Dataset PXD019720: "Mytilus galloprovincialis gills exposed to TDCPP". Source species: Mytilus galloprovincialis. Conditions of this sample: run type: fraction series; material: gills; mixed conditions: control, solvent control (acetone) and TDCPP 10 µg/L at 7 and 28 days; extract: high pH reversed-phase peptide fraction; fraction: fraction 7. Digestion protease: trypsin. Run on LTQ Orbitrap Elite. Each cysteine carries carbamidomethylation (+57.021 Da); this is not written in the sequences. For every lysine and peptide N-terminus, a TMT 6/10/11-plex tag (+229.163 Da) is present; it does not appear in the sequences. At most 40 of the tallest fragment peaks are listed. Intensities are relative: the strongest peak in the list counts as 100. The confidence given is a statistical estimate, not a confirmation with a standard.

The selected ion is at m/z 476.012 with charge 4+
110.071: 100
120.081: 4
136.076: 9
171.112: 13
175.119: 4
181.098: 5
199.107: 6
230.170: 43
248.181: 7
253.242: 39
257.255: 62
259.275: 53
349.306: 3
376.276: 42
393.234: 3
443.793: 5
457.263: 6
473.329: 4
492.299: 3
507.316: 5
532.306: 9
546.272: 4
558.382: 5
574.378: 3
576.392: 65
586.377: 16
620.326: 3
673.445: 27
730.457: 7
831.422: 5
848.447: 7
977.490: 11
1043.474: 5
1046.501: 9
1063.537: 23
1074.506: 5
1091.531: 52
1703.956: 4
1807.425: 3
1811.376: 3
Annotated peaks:
ion	m/z
y1+	376.276
y3+	576.392
y4+	673.445
b1+	393.234
b5+	848.447
b6+	977.490
b7+	1091.531
b7++	546.272
y3-H2O+	558.382
b2-NH3+	532.306
b5-NH3+	831.422
b7-NH3+	1074.506
a7+	1063.537
int(PT-CO)	171.112
int(PT-H2O)	181.098
int(PT)	199.107
imm(H)	110.071
imm(Y)	136.076
whole tag	230.170
Sequence: YRPSDENHPTVK
Reliability: firm, 99%
Close rivals: none close
Modifications: only the fixed ones | Molecular formula: C78[13C]8H135N21[15N]2O25 | Calculated mass: 1900.0209 Da | Cleavages seen: 7 of 11 | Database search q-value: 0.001 | Protein: Phospholysine phosphohistidine inorganic pyrophosphate phosphatase (MGAL_10B037942, A0A8B6H5G3) | Residues: 232-243 | Organism: Mytilus galloprovincialis | Observed mass: 1900.019 Da | Residues whose order the peaks leave open: R2-D5, T10-V11